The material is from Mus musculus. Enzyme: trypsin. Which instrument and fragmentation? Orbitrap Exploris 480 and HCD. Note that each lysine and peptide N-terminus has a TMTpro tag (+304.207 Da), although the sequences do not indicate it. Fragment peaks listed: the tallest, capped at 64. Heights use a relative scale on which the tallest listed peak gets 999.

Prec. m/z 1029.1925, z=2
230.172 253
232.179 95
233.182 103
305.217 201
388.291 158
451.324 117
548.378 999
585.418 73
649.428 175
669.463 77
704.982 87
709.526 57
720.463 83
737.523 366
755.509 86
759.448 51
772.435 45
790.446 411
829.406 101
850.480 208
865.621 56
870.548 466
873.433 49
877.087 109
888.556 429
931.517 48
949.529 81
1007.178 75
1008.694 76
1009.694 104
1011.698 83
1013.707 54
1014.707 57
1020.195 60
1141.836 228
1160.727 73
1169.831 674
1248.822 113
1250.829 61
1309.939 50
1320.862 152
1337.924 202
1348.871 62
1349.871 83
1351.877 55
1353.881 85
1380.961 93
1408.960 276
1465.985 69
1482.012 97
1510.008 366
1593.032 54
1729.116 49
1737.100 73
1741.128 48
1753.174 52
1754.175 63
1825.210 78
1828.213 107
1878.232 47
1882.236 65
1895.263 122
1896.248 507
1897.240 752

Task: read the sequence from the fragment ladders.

Precursor m/z = 1029.1925, charge = 2+, neutral mass = 2056.370 Da.

y series | from C-terminus | start H2O + H+ (19.018):
y1 451.324: +432.306 = K(+304.21)
y2 548.378: +97.054 = P
y3 649.428: +101.050 = T
y4 720.463: +71.035 = A
y6 888.556: +168.093 = tentatively A + P, order unknown
y7 1320.862: +432.306 = K(+304.21)
MH+ minus the last y ion: 736.52 = K(+304.21) with the terminal +304.21

b ladder from the N-terminus, baseline proton = 1.007:
b1 737.523: +736.516 = K(+304.21) with the terminal +304.21
b2 1169.831: +432.308 = K(+304.21)
b4 1337.924: +168.093 = tentatively A + P, order unknown
b5 1408.960: +71.036 = A
b6 1510.008: +101.048 = T
Subtract the last b ion from the whole peptide (MH+, less water): 529.36 = tentatively K(+304.21) + P, order unknown

Partial sequence: KK[168.093]ATPK.

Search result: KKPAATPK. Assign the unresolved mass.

- PA: calculated 168.090, observed 168.093
Calculated mass 2056.351 Da; observed 2056.370 Da.

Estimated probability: 0.99
Labelled peaks: y2 (548.378), b2 (1169.831), y6-H2O (870.548), y6 (888.556), b1 (737.523), b6 (1510.008), b5 (1408.960), a2 (1141.836), b4 (1337.924), tag ion (305.217), y3 (649.428), y7 (1320.862), y1 (451.324), a6 (1482.012), a5 (1380.961), b5²⁺ (704.982), b6²⁺ (755.509), y4 (720.463), b4²⁺ (669.463), precursor-H2O²⁺ (1020.195), a1 (709.526)